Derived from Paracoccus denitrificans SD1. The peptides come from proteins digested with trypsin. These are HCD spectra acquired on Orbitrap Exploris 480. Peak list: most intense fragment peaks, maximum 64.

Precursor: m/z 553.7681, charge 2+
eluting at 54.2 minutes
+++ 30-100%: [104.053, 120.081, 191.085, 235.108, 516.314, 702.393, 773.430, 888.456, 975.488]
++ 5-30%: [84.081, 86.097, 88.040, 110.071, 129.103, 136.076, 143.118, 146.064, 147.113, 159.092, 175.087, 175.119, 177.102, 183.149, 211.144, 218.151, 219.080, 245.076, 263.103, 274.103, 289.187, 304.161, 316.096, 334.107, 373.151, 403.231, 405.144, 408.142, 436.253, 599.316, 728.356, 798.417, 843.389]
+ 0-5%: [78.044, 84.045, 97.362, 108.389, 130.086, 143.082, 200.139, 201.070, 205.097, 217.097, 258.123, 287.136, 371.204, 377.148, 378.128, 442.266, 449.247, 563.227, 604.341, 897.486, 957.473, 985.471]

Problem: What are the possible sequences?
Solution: MSDAWLVER 99%

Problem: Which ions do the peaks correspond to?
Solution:
m/z 84.045: imm. E-H2O
m/z 86.097: imm. L/I
m/z 88.040: imm. D
m/z 104.053: imm. M
m/z 159.092: imm. W
m/z 175.119: y(1)+
m/z 191.085: a(2)+
m/z 201.070: b(2)-H2O+
m/z 219.080: b(2)+
m/z 258.123: internal-AW
m/z 274.103: internal-SDA
m/z 287.136: y(2)-NH3+
m/z 304.161: y(2)+
m/z 316.096: b(3)-H2O+
m/z 334.107: b(3)+
m/z 373.151: internal-DAW
m/z 377.148: a(4)+
m/z 403.231: y(3)+
m/z 405.144: b(4)+
m/z 516.314: y(4)+
m/z 702.393: y(5)+
m/z 773.430: y(6)+
m/z 888.456: y(7)+
m/z 957.473: y(8)-H2O+
m/z 975.488: y(8)+